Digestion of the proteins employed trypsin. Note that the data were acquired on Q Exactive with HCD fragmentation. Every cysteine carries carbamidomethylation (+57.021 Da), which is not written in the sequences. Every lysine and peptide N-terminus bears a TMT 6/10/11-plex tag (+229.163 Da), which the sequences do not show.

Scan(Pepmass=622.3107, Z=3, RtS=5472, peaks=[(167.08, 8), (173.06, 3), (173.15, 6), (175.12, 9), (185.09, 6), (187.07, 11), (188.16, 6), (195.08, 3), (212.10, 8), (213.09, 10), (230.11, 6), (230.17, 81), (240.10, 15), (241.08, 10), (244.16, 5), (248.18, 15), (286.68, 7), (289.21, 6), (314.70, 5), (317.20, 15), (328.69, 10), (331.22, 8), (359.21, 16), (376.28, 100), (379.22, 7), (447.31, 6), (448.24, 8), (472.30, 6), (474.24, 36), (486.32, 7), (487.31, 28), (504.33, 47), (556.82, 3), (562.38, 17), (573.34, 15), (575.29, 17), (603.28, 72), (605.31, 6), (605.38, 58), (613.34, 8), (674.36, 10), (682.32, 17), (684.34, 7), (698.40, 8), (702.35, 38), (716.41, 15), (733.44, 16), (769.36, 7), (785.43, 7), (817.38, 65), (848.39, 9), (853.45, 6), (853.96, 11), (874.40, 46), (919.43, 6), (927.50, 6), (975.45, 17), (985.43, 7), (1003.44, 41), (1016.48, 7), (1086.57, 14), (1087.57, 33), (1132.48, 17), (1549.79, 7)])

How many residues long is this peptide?
Length: 12 residues.

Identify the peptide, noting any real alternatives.
EDEVDGEEQTQK
Posterior probability: 99%

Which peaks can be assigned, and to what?
376.28 -> y1 | 230.17 -> cleaved tag | 603.28 -> b3 | 817.38 -> b5 | 605.38 -> y3 | 504.33 -> y2 | 874.40 -> b6 | 1003.44 -> b7 | 702.35 -> b4 | 474.24 -> b2 | 487.31 -> y2-NH3 | 1132.48 -> b8 | 975.45 -> a7 | 575.29 -> a3 | 359.21 -> b1 | 733.44 -> y4 | 716.41 -> y4-NH3 | 187.07 -> internal GE | 674.36 -> a4 | 212.10 -> internal QT-H2O | 331.22 -> a1 | 486.32 -> y2-H2O | 985.43 -> b7-H2O | 684.34 -> b4-H2O | 230.11 -> internal QT | 244.16 -> y2-NH3++ | 173.06 -> internal DG

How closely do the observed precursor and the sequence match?
The m/z calculates to 622.3107, so the error is 0.0 ppm.

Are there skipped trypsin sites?
None were missed.

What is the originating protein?
Craniofacial development protein 1 (CFDP1, Q9UEE9), residues 36 to 47.

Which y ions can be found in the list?
y1, y2, y3 and y4.